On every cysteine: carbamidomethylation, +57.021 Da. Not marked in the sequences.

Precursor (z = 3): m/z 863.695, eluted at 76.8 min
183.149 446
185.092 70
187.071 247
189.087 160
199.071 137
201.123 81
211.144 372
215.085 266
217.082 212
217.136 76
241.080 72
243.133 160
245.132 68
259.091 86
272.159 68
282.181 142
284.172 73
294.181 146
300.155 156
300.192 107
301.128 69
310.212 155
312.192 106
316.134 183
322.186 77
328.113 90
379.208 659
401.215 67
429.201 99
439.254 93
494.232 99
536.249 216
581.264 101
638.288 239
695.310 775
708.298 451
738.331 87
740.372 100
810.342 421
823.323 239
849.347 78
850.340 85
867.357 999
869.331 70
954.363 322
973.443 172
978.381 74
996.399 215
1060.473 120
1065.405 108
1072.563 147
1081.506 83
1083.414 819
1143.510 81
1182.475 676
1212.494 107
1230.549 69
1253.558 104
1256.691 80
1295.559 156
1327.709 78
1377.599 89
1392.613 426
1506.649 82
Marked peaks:
187.071: b2
189.087: internal ST
199.071: internal SE-18
217.082: internal SE
217.136: internal IM-28
241.080: internal EE-18
243.133: internal EL
245.132: internal IM
259.091: internal EE
272.159: a3
300.155: b3
301.128: internal HY
322.186: y2
379.208: y3
429.201: b4
494.232: y4
581.264: y5
638.288: y6
695.310: y7
810.342: y8
849.347: y9-18
850.340: y9-17
867.357: y9
973.443: b8
978.381: y10-18
996.399: y10
1060.473: b9
1143.510: b10-18
1230.549: b11-18
1377.599: b12
1506.649: b13
First choice: GELEIMHYSTSEESEGN[+0.9840]GGSDGFR
Chance of being right: 99%
Chemical formula: C106H157N29O45S
Calculated monoisotopic mass: 2588.0609 Da
Order not fixed by the main ion series: G1-E2, I5-Y8, T10-E12, F23-R24

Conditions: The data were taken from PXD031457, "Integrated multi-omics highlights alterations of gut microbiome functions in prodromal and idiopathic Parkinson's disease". The sample: organism: human gut metagenome; material: feces. Proteins were subjected to digestion with trypsin. Tandem mass spectra were obtained on Q Exactive HF.